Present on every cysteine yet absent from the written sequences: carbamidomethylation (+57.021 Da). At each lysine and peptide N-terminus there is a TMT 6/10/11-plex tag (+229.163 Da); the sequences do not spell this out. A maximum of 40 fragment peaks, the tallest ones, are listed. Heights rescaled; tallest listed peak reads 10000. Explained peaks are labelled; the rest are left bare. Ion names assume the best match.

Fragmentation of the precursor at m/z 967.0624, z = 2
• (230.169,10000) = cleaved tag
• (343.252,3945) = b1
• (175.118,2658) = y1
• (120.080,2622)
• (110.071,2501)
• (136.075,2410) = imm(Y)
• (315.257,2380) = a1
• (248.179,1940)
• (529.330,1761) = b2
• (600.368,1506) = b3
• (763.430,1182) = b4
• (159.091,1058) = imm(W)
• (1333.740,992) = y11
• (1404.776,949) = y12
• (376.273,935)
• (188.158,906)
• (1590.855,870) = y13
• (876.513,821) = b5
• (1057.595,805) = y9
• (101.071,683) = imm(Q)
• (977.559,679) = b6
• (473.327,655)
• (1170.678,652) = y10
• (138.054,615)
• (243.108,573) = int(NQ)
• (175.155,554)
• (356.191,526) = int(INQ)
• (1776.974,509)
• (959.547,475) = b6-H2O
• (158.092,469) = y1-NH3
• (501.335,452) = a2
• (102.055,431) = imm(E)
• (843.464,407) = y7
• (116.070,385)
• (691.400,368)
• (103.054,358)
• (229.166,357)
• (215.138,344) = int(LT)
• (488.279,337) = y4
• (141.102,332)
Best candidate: LWAYLTINQLLAER
Confidence in the match: 99%
Other contenders: none found
PTMs: only the fixed ones
Chemical formula: C88[13C]4H146N21[15N]O23
Calculated monoisotopic mass: 1932.1036 Da
Bonds covered: 9 of 13
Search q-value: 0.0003
Source protein: Inter-alpha-trypsin inhibitor heavy chain 2 (ITIH2, A0AAA9RW75)
Residues: 656-669
Protein's organism: Bos taurus

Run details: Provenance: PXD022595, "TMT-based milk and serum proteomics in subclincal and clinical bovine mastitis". Sample from Bos taurus. Sample details: material: serum. Proteins were digested with trypsin. The experiment used Q Exactive as its mass spectrometer.